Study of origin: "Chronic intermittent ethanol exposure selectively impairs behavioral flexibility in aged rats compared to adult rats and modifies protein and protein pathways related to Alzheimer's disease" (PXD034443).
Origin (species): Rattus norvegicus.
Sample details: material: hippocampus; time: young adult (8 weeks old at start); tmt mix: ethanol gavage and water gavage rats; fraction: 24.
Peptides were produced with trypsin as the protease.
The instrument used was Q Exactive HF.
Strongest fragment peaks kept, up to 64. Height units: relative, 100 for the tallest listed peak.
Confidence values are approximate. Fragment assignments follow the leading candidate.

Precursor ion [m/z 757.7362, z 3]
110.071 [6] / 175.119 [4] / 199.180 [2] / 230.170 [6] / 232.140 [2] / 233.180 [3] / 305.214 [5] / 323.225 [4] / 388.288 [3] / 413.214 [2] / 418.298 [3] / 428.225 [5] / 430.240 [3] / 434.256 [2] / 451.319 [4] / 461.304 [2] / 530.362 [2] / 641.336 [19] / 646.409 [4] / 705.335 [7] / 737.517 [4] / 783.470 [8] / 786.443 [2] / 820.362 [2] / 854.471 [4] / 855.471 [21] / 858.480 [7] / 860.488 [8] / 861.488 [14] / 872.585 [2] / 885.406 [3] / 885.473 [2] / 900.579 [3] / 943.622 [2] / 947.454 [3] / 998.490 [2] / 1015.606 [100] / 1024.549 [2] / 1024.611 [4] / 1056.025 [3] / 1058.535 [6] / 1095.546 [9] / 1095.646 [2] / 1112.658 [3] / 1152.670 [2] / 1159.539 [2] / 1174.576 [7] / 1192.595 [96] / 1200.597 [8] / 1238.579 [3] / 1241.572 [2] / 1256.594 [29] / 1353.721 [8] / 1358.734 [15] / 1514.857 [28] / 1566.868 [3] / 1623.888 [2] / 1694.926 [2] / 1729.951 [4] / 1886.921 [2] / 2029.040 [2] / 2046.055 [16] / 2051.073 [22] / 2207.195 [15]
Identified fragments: 175.119 (y(1) +R) | 430.240 (y(4) +PSA) | 705.335 (y(7) +GAM[+15.9949]) | 820.362 (y(8) +D) | 1159.539 (y(11) +PLE) | 1256.594 (y(12) +P) | 737.517 (b(1) +[+304.2071]-K[+304.2071]) | 900.579 (b(2) +Y) | 1015.606 (b(3) +D) | 1112.658 (b(4) +P) | 1566.868 (b(8)) | 1623.888 (b(9) +G) | 1694.926 (b(10) +A) | 413.214 (y(4)-NH3) | 641.336 (y(7)-CH4SO) | 885.406 (y(9)-CH4SO) | 998.490 (y(10)-CH4SO) | 1095.546 (y(11)-CH4SO) | 1192.595 (y(12)-CH4SO) | 1238.579 (y(12)-H2O) | 872.585 (a(2)) | 305.214 (whole tag)
Putative peptide: [+304.2071]-K[+304.2071]YDPPLEDGAM[+15.9949]PSAR
Posterior probability: 99%
Chemical formula: C87[13C]14H161N21[15N]4O31S
Calculated mass: 2270.1862 Da
Error: +0.2 ppm
Backbone bonds with an ion: 10 of 14
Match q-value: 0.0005
Organism: Rattus norvegicus
Order taken from the database: P5-E7, P12-A14